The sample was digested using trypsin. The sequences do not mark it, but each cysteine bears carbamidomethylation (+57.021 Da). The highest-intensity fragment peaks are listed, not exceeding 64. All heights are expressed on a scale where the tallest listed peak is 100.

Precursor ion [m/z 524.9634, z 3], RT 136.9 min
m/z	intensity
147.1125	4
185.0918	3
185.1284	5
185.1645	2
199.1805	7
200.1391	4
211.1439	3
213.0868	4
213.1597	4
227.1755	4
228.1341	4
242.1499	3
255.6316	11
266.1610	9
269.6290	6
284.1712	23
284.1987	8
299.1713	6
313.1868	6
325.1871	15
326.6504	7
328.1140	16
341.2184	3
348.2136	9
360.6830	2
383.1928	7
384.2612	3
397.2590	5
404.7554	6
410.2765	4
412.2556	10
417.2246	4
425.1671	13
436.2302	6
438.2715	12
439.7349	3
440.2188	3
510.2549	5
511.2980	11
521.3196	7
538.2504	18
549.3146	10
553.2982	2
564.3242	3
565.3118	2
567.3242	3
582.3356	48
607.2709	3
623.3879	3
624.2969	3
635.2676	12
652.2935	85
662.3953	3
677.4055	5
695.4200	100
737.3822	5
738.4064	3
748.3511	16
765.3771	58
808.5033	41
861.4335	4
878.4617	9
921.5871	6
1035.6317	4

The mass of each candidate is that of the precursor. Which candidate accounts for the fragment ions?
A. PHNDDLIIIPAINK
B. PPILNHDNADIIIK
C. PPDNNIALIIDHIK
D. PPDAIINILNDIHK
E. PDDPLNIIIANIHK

E

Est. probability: 0.99
Marked peaks: y1 at 147.11 | a2 at 185.09 | internal IA at 185.13 | internal II-CO at 199.18 | internal LN-CO at 200.14 | internal PL at 211.14 | b2 at 213.09 | internal II at 227.18 | internal LN at 228.13 | y2-H2O at 266.16 | y2 at 284.17 | internal IAN at 299.17 | internal PLN at 325.19 | b3 at 328.11 | internal LNI at 341.22 | y6 2+ at 348.21 | y3 at 397.26 | y7 2+ at 404.76 | internal IIAN at 412.26 | b4 at 425.17 | internal ANIH at 436.23 | internal PLNI at 438.27 | a5 at 510.25 | y4 at 511.30 | b5 at 538.25 | y5-NH3 at 565.31 | y5 at 582.34 | y11 2+ at 623.39 | a6 at 624.30 | b6-NH3 at 635.27 | b6 at 652.29 | y6 at 695.42 | a7 at 737.38 | b7-NH3 at 748.35 | b7 at 765.38 | y7 at 808.50 | b8-NH3 at 861.43 | b8 at 878.46 | y8 at 921.59 | y9 at 1035.63